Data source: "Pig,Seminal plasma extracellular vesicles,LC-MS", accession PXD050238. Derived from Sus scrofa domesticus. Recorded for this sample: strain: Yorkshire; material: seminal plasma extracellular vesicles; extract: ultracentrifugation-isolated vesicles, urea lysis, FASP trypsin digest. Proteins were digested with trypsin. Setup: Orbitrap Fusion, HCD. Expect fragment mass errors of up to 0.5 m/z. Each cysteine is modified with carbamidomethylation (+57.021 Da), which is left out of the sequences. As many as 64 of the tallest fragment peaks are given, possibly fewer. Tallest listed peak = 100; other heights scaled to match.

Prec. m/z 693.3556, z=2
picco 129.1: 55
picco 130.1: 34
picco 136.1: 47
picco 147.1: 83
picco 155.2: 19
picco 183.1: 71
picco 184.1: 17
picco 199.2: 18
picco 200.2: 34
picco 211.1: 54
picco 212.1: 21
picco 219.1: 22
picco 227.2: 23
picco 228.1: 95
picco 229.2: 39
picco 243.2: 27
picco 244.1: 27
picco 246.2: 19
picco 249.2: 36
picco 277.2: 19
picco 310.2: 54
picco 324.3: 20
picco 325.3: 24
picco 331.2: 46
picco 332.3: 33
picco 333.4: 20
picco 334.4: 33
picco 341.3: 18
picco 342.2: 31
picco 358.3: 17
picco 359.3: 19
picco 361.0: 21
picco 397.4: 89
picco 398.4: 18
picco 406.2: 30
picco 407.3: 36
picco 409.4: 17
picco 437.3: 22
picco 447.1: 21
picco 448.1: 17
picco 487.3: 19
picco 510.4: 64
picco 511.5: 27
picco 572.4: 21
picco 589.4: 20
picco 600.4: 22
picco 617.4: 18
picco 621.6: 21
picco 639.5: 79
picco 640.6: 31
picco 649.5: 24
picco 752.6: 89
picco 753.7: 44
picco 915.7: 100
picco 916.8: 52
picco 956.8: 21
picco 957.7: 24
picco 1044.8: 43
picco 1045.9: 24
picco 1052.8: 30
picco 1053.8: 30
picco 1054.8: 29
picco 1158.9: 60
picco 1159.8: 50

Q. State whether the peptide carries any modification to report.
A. No modifications to list.

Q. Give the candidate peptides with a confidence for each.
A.
  LNNEYLELSYK | near certain

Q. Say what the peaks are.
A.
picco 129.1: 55 [?]
picco 130.1: 34 [?]
picco 136.1: 47 [immonium Y]
picco 147.1: 83 [y1]
picco 155.2: 19 [?]
picco 183.1: 71 [?]
picco 184.1: 17 [?]
picco 199.2: 18 [?]
picco 200.2: 34 [a2]
picco 211.1: 54 [?]
picco 212.1: 21 [?]
picco 219.1: 22 [?]
picco 227.2: 23 [?]
picco 228.1: 95 [b2]
picco 229.2: 39 [?]
picco 243.2: 27 [?]
picco 244.1: 27 [?]
picco 246.2: 19 [?]
picco 249.2: 36 [?]
picco 277.2: 19 [?]
picco 310.2: 54 [y2]
picco 324.3: 20 [b3-H2O]
picco 325.3: 24 [b3-NH3]
picco 331.2: 46 [?]
picco 332.3: 33 [?]
picco 333.4: 20 [?]
picco 334.4: 33 [?]
picco 341.3: 18 [?]
picco 342.2: 31 [b3]
picco 358.3: 17 [?]
picco 359.3: 19 [?]
picco 361.0: 21 [?]
picco 397.4: 89 [y3]
picco 398.4: 18 [y3 M+1]
picco 406.2: 30 [?]
picco 407.3: 36 [?]
picco 409.4: 17 [?]
picco 437.3: 22 [?]
picco 447.1: 21 [?]
picco 448.1: 17 [?]
picco 487.3: 19 [?]
picco 510.4: 64 [y4]
picco 511.5: 27 [y4 M+1]
picco 572.4: 21 [?]
picco 589.4: 20 [?]
picco 600.4: 22 [?]
picco 617.4: 18 [b5-NH3]
picco 621.6: 21 [y5-H2O]
picco 639.5: 79 [y5]
picco 640.6: 31 [y5 M+1]
picco 649.5: 24 [?]
picco 752.6: 89 [y6]
picco 753.7: 44 [y6 M+1]
picco 915.7: 100 [y7]
picco 916.8: 52 [y7 M+1]
picco 956.8: 21 [?]
picco 957.7: 24 [?]
picco 1044.8: 43 [y8]
picco 1045.9: 24 [y8 M+1]
picco 1052.8: 30 [?]
picco 1053.8: 30 [?]
picco 1054.8: 29 [?]
picco 1158.9: 60 [y9]
picco 1159.8: 50 [y9 M+1]